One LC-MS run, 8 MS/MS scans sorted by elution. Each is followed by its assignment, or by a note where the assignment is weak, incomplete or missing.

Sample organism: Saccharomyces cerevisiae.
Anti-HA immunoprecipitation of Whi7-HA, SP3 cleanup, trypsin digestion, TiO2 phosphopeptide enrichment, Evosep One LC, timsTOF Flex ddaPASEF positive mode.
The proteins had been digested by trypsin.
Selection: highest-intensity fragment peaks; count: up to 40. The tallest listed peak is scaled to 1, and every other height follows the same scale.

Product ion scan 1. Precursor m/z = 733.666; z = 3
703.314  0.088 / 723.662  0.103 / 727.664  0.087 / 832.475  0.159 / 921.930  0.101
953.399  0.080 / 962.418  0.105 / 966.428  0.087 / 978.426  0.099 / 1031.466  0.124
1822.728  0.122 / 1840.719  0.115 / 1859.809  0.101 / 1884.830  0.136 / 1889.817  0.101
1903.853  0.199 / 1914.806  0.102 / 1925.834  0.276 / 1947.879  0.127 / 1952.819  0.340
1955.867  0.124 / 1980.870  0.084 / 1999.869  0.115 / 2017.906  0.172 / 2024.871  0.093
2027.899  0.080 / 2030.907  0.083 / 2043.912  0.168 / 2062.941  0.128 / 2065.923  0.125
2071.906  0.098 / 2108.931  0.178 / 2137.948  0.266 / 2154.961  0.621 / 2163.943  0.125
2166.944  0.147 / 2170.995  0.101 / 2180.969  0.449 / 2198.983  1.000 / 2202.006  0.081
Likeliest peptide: HNSYTC[Carbamidomethyl]EATHKTSTSPIVK with a calcium ion in place of two protons (+37.947 Da); the site is not settled, probability 40%; else none of these, probability 60%
Peak assignments:
m/z 727.66: precursor-18^3
m/z 832.48: y_8
m/z 921.93: y_16-18^2
m/z 1031.47: y_18^2
m/z 1822.73: b_16-18
m/z 1840.72: b_16
m/z 1947.88: y_17
m/z 2043.91: y_18-18
m/z 2198.98: precursor

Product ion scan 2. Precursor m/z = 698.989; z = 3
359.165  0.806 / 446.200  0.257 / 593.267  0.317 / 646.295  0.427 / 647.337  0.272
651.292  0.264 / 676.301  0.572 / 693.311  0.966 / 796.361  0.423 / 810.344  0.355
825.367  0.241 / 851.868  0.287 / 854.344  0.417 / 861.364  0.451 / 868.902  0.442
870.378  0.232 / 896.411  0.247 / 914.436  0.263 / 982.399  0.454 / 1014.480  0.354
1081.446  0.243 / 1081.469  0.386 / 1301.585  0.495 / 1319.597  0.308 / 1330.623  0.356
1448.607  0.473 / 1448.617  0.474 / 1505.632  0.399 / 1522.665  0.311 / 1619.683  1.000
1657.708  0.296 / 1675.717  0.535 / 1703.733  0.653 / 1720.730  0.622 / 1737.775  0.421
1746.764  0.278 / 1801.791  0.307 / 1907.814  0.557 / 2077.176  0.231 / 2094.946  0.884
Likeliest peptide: SRN[Deamidated]SFTC[Carbamidomethyl]QVTHEGNTVEK, probability 98%
Explained intensity: 58% | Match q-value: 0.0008
Peak assignments:
m/z 359.17: b_3
m/z 446.20: b_4
m/z 593.27: b_5
m/z 647.34: y_6
m/z 651.29: b_11-18^2
m/z 676.30: b_6-18
m/z 693.31: precursor-17^3
m/z 810.34: b_14^2
m/z 851.87: b_15-18^2
m/z 854.34: b_7
m/z 868.90: y_15^2
m/z 896.41: y_8-17
m/z 982.40: b_8
m/z 1014.48: y_9
m/z 1081.47: b_9
m/z 1448.62: b_12
m/z 1505.63: b_13
m/z 1619.68: b_14
m/z 1720.73: b_15
m/z 1801.79: b_16-18
m/z 2094.95: precursor

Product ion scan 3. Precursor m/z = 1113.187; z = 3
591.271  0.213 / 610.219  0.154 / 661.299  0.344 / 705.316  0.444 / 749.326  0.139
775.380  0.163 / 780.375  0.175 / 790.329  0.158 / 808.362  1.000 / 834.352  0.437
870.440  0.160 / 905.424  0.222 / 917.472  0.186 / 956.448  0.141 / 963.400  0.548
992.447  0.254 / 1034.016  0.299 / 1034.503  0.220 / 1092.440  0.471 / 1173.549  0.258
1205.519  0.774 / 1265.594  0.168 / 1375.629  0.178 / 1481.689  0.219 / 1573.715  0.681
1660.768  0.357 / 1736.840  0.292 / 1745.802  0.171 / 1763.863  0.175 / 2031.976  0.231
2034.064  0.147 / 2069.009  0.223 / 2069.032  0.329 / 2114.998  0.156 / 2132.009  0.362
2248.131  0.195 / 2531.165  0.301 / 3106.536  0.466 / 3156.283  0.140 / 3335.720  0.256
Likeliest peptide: SKNAEMFPSPT[Phospho]PPLVSPTAVIEEENDDSVR selected as M+1, probability 90%
Explained intensity: 59% | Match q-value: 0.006 | Organism: Saccharomyces cerevisiae
Peak assignments:
m/z 591.27: y_5
m/z 661.30: b_6
m/z 705.32: y_6
m/z 808.36: b_7
m/z 834.35: y_7
m/z 905.42: b_8
m/z 963.40: y_8
m/z 992.45: b_9
m/z 1034.02: y_19^2
m/z 1092.44: y_9
m/z 1205.52: y_10
m/z 1375.63: y_12
m/z 1573.72: y_14
m/z 1660.77: y_15
m/z 1745.80: b_16-18
m/z 2115.00: b_20-17
m/z 2132.01: b_20

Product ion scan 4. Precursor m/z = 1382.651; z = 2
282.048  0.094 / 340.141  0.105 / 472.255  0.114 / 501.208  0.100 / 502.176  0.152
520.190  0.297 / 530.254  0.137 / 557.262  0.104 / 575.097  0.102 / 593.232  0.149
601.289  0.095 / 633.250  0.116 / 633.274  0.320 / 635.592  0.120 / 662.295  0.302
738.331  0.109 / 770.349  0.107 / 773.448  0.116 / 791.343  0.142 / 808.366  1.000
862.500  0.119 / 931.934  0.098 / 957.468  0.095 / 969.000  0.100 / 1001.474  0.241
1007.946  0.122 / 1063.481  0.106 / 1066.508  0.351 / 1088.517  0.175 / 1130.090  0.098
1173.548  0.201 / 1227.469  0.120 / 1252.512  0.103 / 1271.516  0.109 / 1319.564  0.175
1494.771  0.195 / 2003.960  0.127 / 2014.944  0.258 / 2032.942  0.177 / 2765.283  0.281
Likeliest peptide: SKNAEMFPSPT[Phospho]PPLVSPTAVIEEEN, probability 50%; else SKNAEMFPS[Phospho]PTPPLVSPTAVIEEEN, probability 40%
Too few site-determining ions to place the modification firmly.
Organism: Saccharomyces cerevisiae
Peak assignments under the best match:
m/z 502.18: y_4-18
m/z 520.19: y_4
m/z 530.25: b_5
m/z 633.27: y_5
m/z 791.34: b_7-17
m/z 808.37: b_7
m/z 1001.47: y_9
m/z 1066.51: b_20^2
m/z 1088.52: y_10
m/z 1252.51: b_11-18
m/z 1494.77: y_14
m/z 2014.94: b_19-18
m/z 2032.94: b_19

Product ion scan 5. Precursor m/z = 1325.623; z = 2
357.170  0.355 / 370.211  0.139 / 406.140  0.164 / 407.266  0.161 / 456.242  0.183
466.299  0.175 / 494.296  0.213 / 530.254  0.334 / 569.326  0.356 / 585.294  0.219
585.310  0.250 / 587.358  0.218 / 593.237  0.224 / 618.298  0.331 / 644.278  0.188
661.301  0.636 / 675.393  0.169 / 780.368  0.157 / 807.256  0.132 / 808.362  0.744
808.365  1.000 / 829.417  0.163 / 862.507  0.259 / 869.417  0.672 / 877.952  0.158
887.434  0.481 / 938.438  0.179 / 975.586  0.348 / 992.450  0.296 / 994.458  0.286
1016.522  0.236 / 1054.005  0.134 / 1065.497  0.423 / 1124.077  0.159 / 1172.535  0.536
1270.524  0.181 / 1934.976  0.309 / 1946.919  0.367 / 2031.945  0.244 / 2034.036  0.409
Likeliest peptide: SKNAEMFPSPT[Phospho]PPLVSPTAVIEEE, probability 85%; else none of these, probability 15%
Explained intensity: 50% | Organism: Saccharomyces cerevisiae | Cleavage: one end was not made by the enzyme
Peak assignments:
m/z 406.14: y_3
m/z 407.27: int(PPLV)
m/z 494.30: int(PPLVS)
m/z 530.25: b_5
m/z 618.30: y_5
m/z 644.28: b_6-17
m/z 661.30: b_6
m/z 780.37: a_7
m/z 808.37: b_7
m/z 869.42: y_8-18
m/z 887.43: y_8
m/z 992.45: b_9
m/z 1172.54: b_11-98
m/z 1270.52: b_11
m/z 1934.98: b_19-98
m/z 2034.04: b_20-98

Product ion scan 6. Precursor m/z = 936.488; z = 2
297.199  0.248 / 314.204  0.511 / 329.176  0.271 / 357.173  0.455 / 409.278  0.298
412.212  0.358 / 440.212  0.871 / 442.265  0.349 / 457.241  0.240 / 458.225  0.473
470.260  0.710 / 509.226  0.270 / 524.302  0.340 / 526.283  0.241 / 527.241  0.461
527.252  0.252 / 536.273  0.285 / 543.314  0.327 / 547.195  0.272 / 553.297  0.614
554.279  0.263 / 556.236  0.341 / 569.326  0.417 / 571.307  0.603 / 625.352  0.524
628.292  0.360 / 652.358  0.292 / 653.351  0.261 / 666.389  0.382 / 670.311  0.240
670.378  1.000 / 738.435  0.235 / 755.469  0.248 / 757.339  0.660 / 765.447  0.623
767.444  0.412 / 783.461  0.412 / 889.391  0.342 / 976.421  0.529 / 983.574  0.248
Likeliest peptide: VLTINELISPNLDTESN, probability 90%
Explained intensity: 48% | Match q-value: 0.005 | Organism: Saccharomyces cerevisiae | Cleavage: one end was not made by the enzyme
Peak assignments:
m/z 314.20: b_3
m/z 409.28: b_4-18
m/z 440.21: int(PNLD)
m/z 442.27: int(LTIN)
m/z 458.23: int(TINE)
m/z 470.26: int(INEL)
m/z 524.30: b_5-17
m/z 547.20: y_5-18
m/z 652.36: b_6-18
m/z 653.35: b_6-17
m/z 670.38: b_6
m/z 755.47: a_7
m/z 765.45: b_7-18
m/z 783.46: b_7
m/z 889.39: y_8
m/z 976.42: y_9
m/z 983.57: b_9

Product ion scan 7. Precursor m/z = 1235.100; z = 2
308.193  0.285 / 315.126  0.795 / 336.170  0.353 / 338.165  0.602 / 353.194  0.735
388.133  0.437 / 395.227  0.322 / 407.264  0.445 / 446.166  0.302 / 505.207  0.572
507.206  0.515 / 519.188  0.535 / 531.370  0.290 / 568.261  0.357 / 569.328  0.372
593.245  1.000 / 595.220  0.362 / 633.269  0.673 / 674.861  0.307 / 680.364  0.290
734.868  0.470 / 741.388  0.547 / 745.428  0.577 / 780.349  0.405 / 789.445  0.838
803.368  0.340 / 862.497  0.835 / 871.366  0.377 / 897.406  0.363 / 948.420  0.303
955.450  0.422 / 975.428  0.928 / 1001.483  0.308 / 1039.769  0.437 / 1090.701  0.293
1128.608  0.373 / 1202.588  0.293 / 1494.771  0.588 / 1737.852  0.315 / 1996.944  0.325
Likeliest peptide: NAEMFPSPTPPLVSPTAVIEEEN, probability 90%
Explained intensity: 32% | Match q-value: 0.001 | Organism: Saccharomyces cerevisiae | Cleavage: one end was not made by the enzyme
Peak assignments:
m/z 315.13: b_3
m/z 388.13: int(EEE)
m/z 407.26: int(PPLV)
m/z 446.17: b_4
m/z 593.25: b_5
m/z 633.27: y_5
m/z 803.37: y_7
m/z 975.43: b_9
m/z 1001.48: y_9
m/z 1494.77: y_14
m/z 1737.85: b_17

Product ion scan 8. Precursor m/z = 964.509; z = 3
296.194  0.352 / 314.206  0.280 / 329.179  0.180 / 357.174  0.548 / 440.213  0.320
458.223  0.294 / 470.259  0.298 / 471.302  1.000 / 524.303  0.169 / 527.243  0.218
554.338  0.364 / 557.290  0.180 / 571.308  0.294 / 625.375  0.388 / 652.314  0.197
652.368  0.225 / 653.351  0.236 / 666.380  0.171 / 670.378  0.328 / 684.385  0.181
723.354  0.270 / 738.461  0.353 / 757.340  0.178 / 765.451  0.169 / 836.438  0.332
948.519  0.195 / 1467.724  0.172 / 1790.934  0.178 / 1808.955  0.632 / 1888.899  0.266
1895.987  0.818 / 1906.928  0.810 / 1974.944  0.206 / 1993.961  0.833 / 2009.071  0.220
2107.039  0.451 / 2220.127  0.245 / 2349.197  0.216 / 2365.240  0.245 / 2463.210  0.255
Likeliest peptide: VLTINELISPNLDTESNSLLAT[Phospho]PARK selected as M+2, probability 90%
Explained intensity: 85% | Organism: Saccharomyces cerevisiae
Peak assignments:
m/z 296.19: b_3-18
m/z 314.21: b_3
m/z 329.18: int(TIN)
m/z 357.17: int(INE)
m/z 440.21: int(PNLD)
m/z 458.22: int(TINE)
m/z 470.26: int(INEL)
m/z 471.30: y_4
m/z 524.30: b_5-17
m/z 554.34: y_5-98
m/z 625.38: y_6-98
m/z 652.31: y_5
m/z 652.37: b_6-18
m/z 653.35: b_6-17
m/z 670.38: b_6
m/z 723.35: y_6
m/z 738.46: y_7-98
m/z 765.45: b_7-18
m/z 836.44: y_7
m/z 1467.72: y_13
m/z 1808.96: y_17-98
m/z 1888.90: y_17-18
m/z 1895.99: y_18-98
m/z 1906.93: y_17
m/z 1993.96: y_18
m/z 2009.07: y_19-98
m/z 2107.04: y_19
m/z 2220.13: y_20
m/z 2365.24: y_22-98
m/z 2463.21: y_22